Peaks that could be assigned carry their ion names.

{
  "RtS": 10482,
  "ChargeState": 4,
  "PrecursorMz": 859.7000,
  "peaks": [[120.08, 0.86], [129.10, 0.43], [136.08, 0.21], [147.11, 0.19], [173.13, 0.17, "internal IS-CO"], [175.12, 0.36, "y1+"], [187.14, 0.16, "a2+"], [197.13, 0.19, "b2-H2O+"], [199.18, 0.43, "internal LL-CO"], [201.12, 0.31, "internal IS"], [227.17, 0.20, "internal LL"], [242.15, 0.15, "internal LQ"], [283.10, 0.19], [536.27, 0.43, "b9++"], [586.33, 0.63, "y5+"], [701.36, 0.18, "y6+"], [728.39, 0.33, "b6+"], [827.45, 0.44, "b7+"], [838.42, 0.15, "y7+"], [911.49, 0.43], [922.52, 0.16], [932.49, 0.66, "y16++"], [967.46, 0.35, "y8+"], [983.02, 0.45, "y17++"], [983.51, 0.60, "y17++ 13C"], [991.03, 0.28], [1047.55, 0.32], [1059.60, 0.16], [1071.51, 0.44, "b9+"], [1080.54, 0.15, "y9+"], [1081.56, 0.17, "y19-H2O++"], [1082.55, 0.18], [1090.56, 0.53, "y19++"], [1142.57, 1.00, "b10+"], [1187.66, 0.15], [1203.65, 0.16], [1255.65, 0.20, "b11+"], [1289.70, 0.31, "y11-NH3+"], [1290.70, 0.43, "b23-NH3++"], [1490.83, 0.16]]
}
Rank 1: TLRVEEVEDAISQTSQTLQLLIEHDPVSQR selected as M+1 - 0.90
Modified residues: none
Chemical formula: C146H244N42O53
Calculated monoisotopic mass: 3433.7689 Da
Bond coverage: 13 of 29
Organism: Homo sapiens
Measured neutral mass: 3434.771 Da (M+1 peak)
Order not fixed by the main ion series: T1-E6, E8-D9, S12-Q13, S15-L21, P26-Q29

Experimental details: Biological source: Homo sapiens. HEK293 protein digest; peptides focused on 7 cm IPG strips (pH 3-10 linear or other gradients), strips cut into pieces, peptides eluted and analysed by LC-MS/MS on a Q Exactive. The sample: run type: fraction series; strain: HEK293; material: cells; dose: 1 mg peptide; fraction: 02. Protein cleavage by trypsin. Peptides were fragmented with HCD.